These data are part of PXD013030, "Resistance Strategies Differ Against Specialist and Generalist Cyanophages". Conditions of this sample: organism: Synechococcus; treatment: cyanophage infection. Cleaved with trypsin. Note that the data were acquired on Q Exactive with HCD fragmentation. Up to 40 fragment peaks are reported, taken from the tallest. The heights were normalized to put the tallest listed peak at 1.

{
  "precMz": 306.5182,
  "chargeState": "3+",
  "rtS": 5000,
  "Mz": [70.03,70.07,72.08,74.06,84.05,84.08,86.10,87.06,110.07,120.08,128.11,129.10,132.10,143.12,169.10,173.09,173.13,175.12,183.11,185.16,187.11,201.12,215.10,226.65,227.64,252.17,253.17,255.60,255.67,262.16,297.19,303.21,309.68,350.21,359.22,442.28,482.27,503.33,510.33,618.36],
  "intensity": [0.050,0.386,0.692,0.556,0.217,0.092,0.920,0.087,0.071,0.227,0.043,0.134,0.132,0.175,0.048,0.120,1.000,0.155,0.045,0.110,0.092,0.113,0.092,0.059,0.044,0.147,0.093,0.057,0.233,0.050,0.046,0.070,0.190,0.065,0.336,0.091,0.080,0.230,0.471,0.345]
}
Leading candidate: SLVDSIKR
Chance of being right: 99%
Not ruled out: none found
Formula: C39H72N12O13 | Theoretical neutral mass: 916.5342 Da | Intensity explained: 56% | Backbone bonds with an ion: 5 of 7 | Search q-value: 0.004 | Measured neutral mass: 916.533 Da
Fragment ions: 72.08 is imm(V) | 84.08 is imm(K-NH3) | 86.10 is imm(L/I) | 173.13 is a2 | 175.12 is y1 | 183.11 is b2-H2O | 187.11 is int VD-CO | 201.12 is b2 | 215.10 is int VD | 252.17 is y4++ | 303.21 is y2 | 309.68 is y5++ | 350.21 is y6-H2O++ | 359.22 is y6++ | 503.33 is y4 | 618.36 is y5